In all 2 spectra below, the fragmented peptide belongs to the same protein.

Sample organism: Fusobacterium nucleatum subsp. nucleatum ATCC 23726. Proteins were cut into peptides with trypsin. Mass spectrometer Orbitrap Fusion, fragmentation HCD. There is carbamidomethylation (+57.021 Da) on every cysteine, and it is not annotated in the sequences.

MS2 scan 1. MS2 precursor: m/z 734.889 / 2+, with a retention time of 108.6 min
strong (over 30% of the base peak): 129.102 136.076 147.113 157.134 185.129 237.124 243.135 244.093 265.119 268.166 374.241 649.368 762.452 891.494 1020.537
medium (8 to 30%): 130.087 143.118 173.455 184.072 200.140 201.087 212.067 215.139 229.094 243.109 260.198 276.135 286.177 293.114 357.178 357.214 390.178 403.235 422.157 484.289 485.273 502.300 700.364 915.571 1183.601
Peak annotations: a2+ = 157.134; int(TY-CO) = 237.124; b2+ = 185.129; imm(Y) = 136.076; y5+ = 649.368; b3-H2O+ = 268.166; int(TY) = 265.119; y8+ = 1020.537; y3+ = 374.241; y7+ = 891.494; y1-H2O+ = 129.102; y1+ = 147.113; int(EL) = 243.135; y6+ = 762.452; b3+ = 286.177; int(LT) = 215.139; y4+ = 502.300; int(FQ) = 276.135; y4-NH3+ = 485.273; int(YE) = 293.114; int(FQN) = 390.178; y1-NH3+ = 130.087; int(YEE) = 422.157; y2+ = 260.198; int(QN) = 243.109; y4-H2O+ = 484.289; y9+ = 1183.601; y3-NH3+ = 357.214
Possible identities: {"ALTYEELFQNIK": "99%"}

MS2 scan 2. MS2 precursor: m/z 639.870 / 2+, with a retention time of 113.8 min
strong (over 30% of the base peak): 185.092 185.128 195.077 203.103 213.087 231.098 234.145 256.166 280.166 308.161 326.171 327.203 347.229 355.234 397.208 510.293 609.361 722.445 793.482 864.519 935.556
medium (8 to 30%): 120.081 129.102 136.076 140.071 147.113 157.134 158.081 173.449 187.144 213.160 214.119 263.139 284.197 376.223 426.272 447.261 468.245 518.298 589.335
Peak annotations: b2-H2O+ = 213.087; b3-H2O+ = 326.171; y4+ = 510.293; y8+ = 864.519; y2+ = 234.145; b4-H2O+ = 397.208; y7+ = 793.482; y9+ = 935.556; y3+ = 347.229; int(LAA) = 256.166; y5+ = 609.361; b2+ = 231.098; a2+ = 203.103; y6+ = 722.445; int(AALV) = 355.234; int(LAAA) = 327.203; int(LA) = 185.128; int(ALV) = 284.197; y1+ = 147.113; y1-H2O+ = 129.102; int(LVY) = 376.223; imm(Y) = 136.076; b5-H2O+ = 468.245; int(ALVY) = 447.261; int(LV) = 213.160; int(LA-CO) = 157.134; int(AAA) = 214.119; int(VY) = 263.139
Possible identities: {"ETLAAALVYLSK": "99%"}

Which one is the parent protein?
Uncharacterized protein (HMPREF0397_0737, D5RC02).

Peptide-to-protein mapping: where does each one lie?
ALTYEELFQNIK (65-76), ETLAAALVYLSK (174-185).

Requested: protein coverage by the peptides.
24 of 593 residues covered (4%).